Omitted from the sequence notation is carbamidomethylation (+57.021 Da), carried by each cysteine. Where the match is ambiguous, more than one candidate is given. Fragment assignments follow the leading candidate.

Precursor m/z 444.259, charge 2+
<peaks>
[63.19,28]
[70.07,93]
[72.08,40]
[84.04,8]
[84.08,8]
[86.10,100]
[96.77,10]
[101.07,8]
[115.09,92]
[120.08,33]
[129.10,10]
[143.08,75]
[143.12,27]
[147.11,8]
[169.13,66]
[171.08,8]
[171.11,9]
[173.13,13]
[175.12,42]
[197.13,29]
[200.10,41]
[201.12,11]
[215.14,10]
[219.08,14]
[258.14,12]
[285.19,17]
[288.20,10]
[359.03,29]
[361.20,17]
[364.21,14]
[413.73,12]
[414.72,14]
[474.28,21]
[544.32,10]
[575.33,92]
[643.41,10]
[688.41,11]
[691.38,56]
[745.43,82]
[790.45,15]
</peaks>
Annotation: 86.10 imm L/I; 115.09 a2+; 575.33 y4+; 745.43 y6+; 143.08 b2+; 175.12 y1+; 200.10 b3+; 197.13 LT-H2O internal; 143.12 GL-CO internal; 474.28 y3+; 361.20 y2+; 364.21 y6-H2O++; 688.41 y5+; 215.14 LT internal; 171.11 GL internal
Possible identities:
- AAGLTLWR - 0.99
PTMs: none | Theoretical neutral mass: 886.5025 Da | Intensity explained: 55% | Bond coverage: 6 of 7 | Measured neutral mass: 886.503 Da | Order taken from the database: none

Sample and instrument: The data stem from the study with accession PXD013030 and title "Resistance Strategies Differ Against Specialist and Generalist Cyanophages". Sample details: organism: Synechococcus; treatment: cyanophage infection. Digested with trypsin. The spectra come from Q Exactive, and fragmentation was by HCD.